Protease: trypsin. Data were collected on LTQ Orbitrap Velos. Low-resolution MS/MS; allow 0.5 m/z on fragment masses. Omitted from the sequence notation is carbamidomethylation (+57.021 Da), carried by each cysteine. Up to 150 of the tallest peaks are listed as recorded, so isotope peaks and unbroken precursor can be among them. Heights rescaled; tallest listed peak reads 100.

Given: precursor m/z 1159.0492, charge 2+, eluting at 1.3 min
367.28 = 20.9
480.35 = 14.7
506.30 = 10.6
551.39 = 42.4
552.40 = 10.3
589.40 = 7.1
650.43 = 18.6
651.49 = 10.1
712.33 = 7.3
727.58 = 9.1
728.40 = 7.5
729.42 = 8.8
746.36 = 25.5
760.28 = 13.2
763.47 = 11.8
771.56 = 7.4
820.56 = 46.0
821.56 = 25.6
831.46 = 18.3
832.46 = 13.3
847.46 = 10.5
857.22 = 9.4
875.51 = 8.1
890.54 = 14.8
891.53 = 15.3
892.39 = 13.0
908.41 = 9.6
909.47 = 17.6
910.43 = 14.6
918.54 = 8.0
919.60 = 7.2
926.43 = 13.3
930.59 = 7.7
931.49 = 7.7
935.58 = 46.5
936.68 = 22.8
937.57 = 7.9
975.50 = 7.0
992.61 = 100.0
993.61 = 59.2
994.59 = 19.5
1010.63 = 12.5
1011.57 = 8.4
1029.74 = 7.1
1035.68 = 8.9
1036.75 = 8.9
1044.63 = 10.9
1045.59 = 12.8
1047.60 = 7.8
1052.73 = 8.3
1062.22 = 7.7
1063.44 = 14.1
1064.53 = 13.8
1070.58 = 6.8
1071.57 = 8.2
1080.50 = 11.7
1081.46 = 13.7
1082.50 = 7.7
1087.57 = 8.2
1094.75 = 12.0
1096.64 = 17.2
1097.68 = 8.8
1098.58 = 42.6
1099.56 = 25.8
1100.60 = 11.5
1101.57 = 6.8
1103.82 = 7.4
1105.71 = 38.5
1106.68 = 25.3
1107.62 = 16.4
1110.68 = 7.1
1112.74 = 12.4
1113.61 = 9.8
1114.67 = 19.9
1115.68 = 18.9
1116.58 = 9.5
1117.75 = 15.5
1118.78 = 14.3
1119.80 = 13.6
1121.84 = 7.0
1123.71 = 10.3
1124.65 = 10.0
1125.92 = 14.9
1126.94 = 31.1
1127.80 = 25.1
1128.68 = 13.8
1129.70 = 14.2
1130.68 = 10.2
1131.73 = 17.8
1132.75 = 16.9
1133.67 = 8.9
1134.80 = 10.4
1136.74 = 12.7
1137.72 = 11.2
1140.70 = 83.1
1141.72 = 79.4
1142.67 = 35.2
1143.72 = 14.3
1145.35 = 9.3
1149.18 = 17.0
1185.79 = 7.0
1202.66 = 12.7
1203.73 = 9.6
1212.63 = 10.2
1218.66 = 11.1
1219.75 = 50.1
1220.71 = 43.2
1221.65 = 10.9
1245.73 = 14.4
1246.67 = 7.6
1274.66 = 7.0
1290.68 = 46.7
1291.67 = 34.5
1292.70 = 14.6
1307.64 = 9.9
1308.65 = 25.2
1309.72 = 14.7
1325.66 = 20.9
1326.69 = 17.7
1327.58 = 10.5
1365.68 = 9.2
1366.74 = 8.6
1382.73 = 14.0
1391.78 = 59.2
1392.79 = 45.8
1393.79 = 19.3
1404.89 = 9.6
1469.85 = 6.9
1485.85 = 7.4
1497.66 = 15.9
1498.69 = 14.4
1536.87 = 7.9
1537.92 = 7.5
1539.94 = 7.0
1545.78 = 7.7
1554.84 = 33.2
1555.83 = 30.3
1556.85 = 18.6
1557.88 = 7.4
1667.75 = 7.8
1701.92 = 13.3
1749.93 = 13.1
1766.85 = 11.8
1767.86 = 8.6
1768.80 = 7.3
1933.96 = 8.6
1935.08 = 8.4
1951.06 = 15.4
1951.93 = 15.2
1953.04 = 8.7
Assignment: NDGTNNFYTANLGN(deam)GIVAIGYK
Certainty: 98%
Also possible: nothing close
Mods: deamidation on N14; Molecular formula: C102H153N27O35; Calculated monoisotopic mass: 2316.1022 Da; Measured neutral mass: 2316.084 Da; Order not shown by the fragments: N1-D2, G3-N6, G15-I16, G20-K22
Assignments:
367.28: y3
480.35: y4
551.39: y5
552.40: y5 isotope
650.43: y6
651.49: y6 isotope
746.36: b7-NH3
763.47: y7 or b7
820.56: y8
821.56: y8 isotope
908.41: b8-H2O
909.47: b8-NH3
918.54: y9-NH3
926.43: b8
935.58: y9
936.68: y9 isotope
975.50: y10-NH3
992.61: y10
993.61: y10 isotope
1044.63: y20++
1070.58: a10
1080.50: b10-H2O
1081.46: b10-NH3
1082.50: b10-NH3 isotope
1098.58: b10
1099.56: b10 isotope
1105.71: y11
1106.68: y11 isotope
1202.66: y12-NH3
1203.73: y12-NH3 isotope
1212.63: b11
1219.75: y12
1220.71: y12 isotope
1290.68: y13
1291.67: y13 isotope
1307.64: b12-H2O
1308.65: b12-NH3
1309.72: b12-NH3 isotope
1325.66: b12
1326.69: b12 isotope
1382.73: b13
1391.78: y14
1392.79: y14 isotope
1497.66: b14
1498.69: b14 isotope
1536.87: y15-H2O
1554.84: y15
1555.83: y15 isotope
1667.75: b16
1701.92: y16
1766.85: b17
1767.86: b17 isotope
1933.96: b19-NH3
1935.08: b19-NH3 isotope
1951.06: b19
1951.93: b19 isotope